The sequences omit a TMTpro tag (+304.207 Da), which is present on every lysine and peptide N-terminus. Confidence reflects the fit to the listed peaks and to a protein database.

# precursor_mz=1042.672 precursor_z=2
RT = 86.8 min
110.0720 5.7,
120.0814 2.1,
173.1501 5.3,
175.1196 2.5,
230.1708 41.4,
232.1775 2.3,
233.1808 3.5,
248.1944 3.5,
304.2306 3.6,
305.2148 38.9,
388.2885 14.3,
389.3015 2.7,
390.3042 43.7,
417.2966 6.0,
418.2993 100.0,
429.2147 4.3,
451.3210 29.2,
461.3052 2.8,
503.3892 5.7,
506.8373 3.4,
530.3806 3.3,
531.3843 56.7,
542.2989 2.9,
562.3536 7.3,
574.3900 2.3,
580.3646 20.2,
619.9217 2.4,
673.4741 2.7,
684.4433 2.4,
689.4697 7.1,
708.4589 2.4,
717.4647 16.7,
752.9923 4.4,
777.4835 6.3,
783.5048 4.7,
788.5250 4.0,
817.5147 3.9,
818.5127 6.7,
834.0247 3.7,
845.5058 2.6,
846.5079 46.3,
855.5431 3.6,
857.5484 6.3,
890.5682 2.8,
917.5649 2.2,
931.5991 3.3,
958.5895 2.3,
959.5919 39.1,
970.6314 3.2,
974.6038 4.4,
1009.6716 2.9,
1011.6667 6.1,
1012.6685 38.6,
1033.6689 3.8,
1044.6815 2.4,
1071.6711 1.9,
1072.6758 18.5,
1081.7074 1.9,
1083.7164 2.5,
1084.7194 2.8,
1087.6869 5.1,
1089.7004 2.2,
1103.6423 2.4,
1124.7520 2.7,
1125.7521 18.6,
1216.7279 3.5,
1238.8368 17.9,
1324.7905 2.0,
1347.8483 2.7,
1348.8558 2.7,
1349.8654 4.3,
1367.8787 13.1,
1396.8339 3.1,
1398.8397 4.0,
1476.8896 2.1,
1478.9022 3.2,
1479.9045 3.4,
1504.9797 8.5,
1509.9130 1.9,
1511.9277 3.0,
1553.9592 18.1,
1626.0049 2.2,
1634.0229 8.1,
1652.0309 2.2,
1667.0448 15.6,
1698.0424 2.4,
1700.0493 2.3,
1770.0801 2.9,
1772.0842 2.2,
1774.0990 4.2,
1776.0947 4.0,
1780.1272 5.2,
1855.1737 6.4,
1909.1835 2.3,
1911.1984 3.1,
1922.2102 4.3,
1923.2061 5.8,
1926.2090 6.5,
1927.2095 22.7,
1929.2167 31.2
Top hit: IIWELIKEK
Posterior probability: 99%
Modifications: only the fixed ones | Chemical formula: C81[13C]21H169N15[15N]6O23 | Share of listed intensity explained: 66% | Backbone bonds with an ion: 8 of 8 | Taxon: Mus musculus | Stretches of unproven order: none
Peak identities: 305.2148: whole tag; 390.3042: a1; 418.2993: b1; 429.2147: internal IWE; 451.3210: y1; 503.3892: a2; 531.3843: b2; 542.2989: internal IWEL; 562.3536: y2-H2O; 580.3646: y2; 619.9217: y5²⁺; 684.4433: y6²⁺; 689.4697: a3; 717.4647: b3; 752.9923: b7²⁺; 777.4835: y7²⁺; 788.5250: internal ELIK; 817.5147: b8²⁺; 818.5127: a4; 834.0247: y8²⁺; 846.5079: b4; 931.5991: a5; 959.5919: b5; 1012.6685: y3; 1033.6689: precursor-H2O²⁺; 1044.6815: a6; 1072.6758: b6; 1125.7521: y4; 1238.8368: y5; 1349.8654: y6-H2O; 1367.8787: y6; 1504.9797: b7; 1553.9592: y7; 1634.0229: b8; 1667.0448: y8

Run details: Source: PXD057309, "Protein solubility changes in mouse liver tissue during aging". Sample source (organism): Mus musculus. The enzyme used for digestion was trypsin. Spectra from Orbitrap Exploris 480, fragmentation method HCD.